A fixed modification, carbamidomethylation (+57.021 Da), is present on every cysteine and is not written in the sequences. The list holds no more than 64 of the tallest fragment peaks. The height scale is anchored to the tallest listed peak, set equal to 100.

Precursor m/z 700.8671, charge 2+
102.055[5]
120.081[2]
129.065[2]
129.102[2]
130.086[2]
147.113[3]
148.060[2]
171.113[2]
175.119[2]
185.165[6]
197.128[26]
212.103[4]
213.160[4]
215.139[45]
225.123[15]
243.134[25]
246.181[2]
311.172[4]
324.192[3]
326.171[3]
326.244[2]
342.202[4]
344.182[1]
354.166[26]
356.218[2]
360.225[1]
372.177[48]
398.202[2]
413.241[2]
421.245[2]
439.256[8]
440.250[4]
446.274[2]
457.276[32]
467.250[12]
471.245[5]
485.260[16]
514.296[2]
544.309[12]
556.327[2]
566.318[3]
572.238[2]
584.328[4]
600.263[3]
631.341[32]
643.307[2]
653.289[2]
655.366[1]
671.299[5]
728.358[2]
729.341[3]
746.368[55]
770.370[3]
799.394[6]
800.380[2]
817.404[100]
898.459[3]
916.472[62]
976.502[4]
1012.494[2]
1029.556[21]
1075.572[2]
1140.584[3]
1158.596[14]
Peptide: EIEIVAN[+0.9840]SSPNVK (99%)
Chemical formula: C60H101N15O23
Explained intensity: 88%
Neutral mass: 1399.720 Da
Stretches of unproven order: E1-I2
Fragment assignments: a1 at 102.055; y1-H2O at 129.102; y1-NH3 at 130.086; y1 at 147.113; internal VA at 171.113; internal IV-CO at 185.165; internal PN at 212.103; internal IV at 213.160; a2 at 215.139; b2-H2O at 225.123; b2 at 243.134; y2 at 246.181; internal PNV at 311.172; internal EIV-H2O at 324.192; internal EIV at 342.202; a3 at 344.182; b3-H2O at 354.166; internal IEI at 356.218; y3 at 360.225; b3 at 372.177; internal SPNV at 398.202; internal EIVA at 413.241; y4-NH3 at 440.250; y4 at 457.276; b4-H2O at 467.250; b4 at 485.260; y5 at 544.309; b5-H2O at 566.318; b5 at 584.328; y6 at 631.341; b6 at 655.366; y7-H2O at 728.358; y7-NH3 at 729.341; y7 at 746.368; y8-H2O at 799.394; y8-NH3 at 800.380; y8 at 817.404; y9-H2O at 898.459; y9 at 916.472; y10 at 1029.556; y11-H2O at 1140.584; y11 at 1158.596

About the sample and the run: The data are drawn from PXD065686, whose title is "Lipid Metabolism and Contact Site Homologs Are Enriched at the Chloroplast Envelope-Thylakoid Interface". Biological source: Lathyrus oleraceus. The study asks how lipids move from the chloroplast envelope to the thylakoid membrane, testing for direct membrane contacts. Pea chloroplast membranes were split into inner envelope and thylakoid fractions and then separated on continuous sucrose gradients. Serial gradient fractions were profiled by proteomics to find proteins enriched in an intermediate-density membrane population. Recorded for this sample: material: chloroplast membrane fraction; extract: sucrose gradient membrane fraction, in-gel tryptic digest. The sample was digested using trypsin. MS instrument: Orbitrap Eclipse.